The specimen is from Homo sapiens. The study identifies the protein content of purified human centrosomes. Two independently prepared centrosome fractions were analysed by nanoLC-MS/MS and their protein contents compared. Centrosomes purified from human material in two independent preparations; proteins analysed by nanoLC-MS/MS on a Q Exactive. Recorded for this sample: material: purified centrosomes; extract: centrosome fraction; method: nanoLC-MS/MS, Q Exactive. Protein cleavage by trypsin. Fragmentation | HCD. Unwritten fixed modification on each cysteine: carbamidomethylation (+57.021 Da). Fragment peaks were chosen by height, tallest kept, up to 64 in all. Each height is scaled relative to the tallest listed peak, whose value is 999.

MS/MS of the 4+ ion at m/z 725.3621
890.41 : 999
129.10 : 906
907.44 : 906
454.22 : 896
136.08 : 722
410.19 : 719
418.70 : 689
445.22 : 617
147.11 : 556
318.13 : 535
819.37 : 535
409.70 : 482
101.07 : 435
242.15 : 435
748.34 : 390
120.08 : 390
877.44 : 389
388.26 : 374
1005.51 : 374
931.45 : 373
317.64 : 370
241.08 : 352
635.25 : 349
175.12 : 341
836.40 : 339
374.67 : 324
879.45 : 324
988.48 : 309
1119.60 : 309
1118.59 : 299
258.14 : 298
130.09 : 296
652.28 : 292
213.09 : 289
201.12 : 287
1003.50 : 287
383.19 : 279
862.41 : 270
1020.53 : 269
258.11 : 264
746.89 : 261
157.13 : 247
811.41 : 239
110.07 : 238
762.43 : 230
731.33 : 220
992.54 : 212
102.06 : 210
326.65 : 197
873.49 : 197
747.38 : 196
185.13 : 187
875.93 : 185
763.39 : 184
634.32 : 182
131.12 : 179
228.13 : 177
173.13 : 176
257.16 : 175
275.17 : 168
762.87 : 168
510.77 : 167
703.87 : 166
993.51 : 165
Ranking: {"QHRDDLAALQEESSSLLQDKMDLQK": "99%"}
PTMs: none
Formula: C120H200N36O45S
Error: +0.1 ppm
Bonds covered: 16 of 24
Stretches of unproven order: Q1-D5, S13-L16, M21-D22
Fragment annotation: 101.07 [a1]; 102.06 [imm(E)]; 110.07 [imm(H)]; 129.10 [y1-H2O]; 130.09 [y1-NH3]; 147.11 [y1]; 157.13 [LA-CO internal]; 173.13 [SL-CO internal]; 185.13 [LA internal]; 201.12 [SL internal]; 242.15 [LQ internal]; 257.16 [y2-H2O]; 258.11 [QE internal]; 258.14 [y2-NH3]; 275.17 [y2]; 317.64 [b5-H2O 2+]; 318.13 [b5-NH3 2+]; 326.65 [b5 2+]; 374.67 [b6-NH3 2+]; 383.19 [b6 2+]; 388.26 [y3]; 409.70 [b7-H2O 2+]; 410.19 [b7-NH3 2+]; 418.70 [b7 2+]; 445.22 [b8-H2O 2+]; 454.22 [b8 2+]; 510.77 [b9 2+]; 634.32 [y5]; 635.25 [b5-NH3]; 652.28 [b5]; 746.89 [y13 2+]; 748.34 [b6-NH3]; 762.43 [y6]; 811.41 [y14 2+]; 819.37 [b7-NH3]; 836.40 [b7]; 875.93 [y15 2+]; 877.44 [y7]; 879.45 [a8]; 890.41 [b8-NH3]; 907.44 [b8]; 931.45 [y16-NH3 2+]; 988.48 [y8-NH3]; 992.54 [a9]; 1003.50 [b9-NH3]; 1005.51 [y8]; 1020.53 [b9]; 1118.59 [y9]; 1119.60 [y9 13C]